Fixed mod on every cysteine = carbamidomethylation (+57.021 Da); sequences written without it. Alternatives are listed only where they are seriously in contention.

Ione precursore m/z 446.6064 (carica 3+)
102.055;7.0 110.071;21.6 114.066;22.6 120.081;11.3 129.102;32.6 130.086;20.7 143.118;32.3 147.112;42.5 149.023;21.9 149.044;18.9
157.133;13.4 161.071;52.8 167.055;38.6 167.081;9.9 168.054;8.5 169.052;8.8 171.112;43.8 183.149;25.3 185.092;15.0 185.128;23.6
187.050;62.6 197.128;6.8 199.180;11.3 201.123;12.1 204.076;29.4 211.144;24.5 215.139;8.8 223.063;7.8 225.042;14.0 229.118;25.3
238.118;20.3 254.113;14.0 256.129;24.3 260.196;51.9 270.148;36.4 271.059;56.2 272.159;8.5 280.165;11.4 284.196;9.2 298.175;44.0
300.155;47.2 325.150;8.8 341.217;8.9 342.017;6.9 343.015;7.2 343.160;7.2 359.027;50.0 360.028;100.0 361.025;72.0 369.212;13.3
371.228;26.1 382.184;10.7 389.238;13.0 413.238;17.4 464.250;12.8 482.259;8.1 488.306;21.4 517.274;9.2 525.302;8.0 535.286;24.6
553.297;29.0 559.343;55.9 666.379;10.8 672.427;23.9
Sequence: PLSPSALIAVEIK - confident
Mods: none | Chemical formula: C62H108N14O18 | Calculated mass: 1336.7966 Da | Explained intensity: 42% | Cleavages seen: 10 of 12 | Measured neutral mass: 1336.797 Da
Peak labels:
102.055;7.0 [E immonium] 110.071;21.6 [?] 114.066;22.6 [?] 120.081;11.3 [?] 129.102;32.6 [y1-18] 130.086;20.7 [y1-17] 143.118;32.3 [?] 147.112;42.5 [y1] 149.023;21.9 [?] 149.044;18.9 [?]
157.133;13.4 [?] 161.071;52.8 [?] 167.055;38.6 [?] 167.081;9.9 [?] 168.054;8.5 [?] 169.052;8.8 [?] 171.112;43.8 [?] 183.149;25.3 [a2] 185.092;15.0 [?] 185.128;23.6 [?]
187.050;62.6 [?] 197.128;6.8 [?] 199.180;11.3 [?] 201.123;12.1 [?] 204.076;29.4 [?] 211.144;24.5 [b2] 215.139;8.8 [?] 223.063;7.8 [?] 225.042;14.0 [?] 229.118;25.3 [?]
238.118;20.3 [internal PSA-18] 254.113;14.0 [?] 256.129;24.3 [internal PSA] 260.196;51.9 [y2] 270.148;36.4 [?] 271.059;56.2 [?] 272.159;8.5 [internal SAL] 280.165;11.4 [b3-18] 284.196;9.2 [internal IAV] 298.175;44.0 [b3]
300.155;47.2 [internal AVE] 325.150;8.8 [?] 341.217;8.9 [?] 342.017;6.9 [?] 343.015;7.2 [?] 343.160;7.2 [internal SPSA] 359.027;50.0 [?] 360.028;100.0 [?] 361.025;72.0 [?] 369.212;13.3 [internal PSAL]
371.228;26.1 [y3-18] 382.184;10.7 [?] 389.238;13.0 [y3] 413.238;17.4 [internal IAVE] 464.250;12.8 [b5-18] 482.259;8.1 [b5] 488.306;21.4 [y4] 517.274;9.2 [?] 525.302;8.0 [a6] 535.286;24.6 [b6-18]
553.297;29.0 [b6] 559.343;55.9 [y5] 666.379;10.8 [b7] 672.427;23.9 [y6]

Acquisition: The sample is from Rattus norvegicus. Proteolytic enzyme: trypsin.